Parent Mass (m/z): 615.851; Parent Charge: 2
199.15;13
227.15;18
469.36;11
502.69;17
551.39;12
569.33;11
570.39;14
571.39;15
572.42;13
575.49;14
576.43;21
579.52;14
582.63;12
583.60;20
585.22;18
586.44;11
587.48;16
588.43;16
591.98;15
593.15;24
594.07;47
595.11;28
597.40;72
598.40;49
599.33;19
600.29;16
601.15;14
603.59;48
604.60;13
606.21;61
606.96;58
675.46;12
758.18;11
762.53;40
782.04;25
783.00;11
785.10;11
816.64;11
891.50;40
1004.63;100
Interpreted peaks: 576.43 y5, 675.46 y6, 762.53 y7, 891.50 y8, 1004.63 y9, 227.15 b2, 469.36 b4, 199.15 a2, 606.96 p-H2O++
Best hit: ILLESVNLSDK
How sure: 99%
Mods: none
Calculated monoisotopic mass: 1229.6867 Da
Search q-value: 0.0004
Protein match: Glycosyltransferase (CD630_02400, Q18CX6)
Precursor neutral mass: 1229.687 Da
Order not fixed by the main ion series: N7-K11

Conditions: The sample was taken from Clostridioides difficile 630. The study establishes 15N metabolic labeling for relative protein quantification in Clostridioides difficile 630Δerm. Cytosolic proteomes of cells grown in complex medium (BHI) and two minimal media (CDMM, CDCM), harvested in late exponential and early stationary phase in biological triplicates, were spiked with a 15N-labelled heavy standard and compared with label-free quantification (NSAF, LFQ). Sample details: strain: 630Δerm; material: cells; extract: cytosolic protein fraction; medium: brain heart infusion (BHI) complex medium; time: early stationary phase; internal standard: 15N-labelled cells grown on 15N-CDCM. The digest was prepared with trypsin. Instrument = LTQ Orbitrap Velos; fragmentation = CID. Low-resolution MS/MS; allow 0.5 m/z on fragment masses.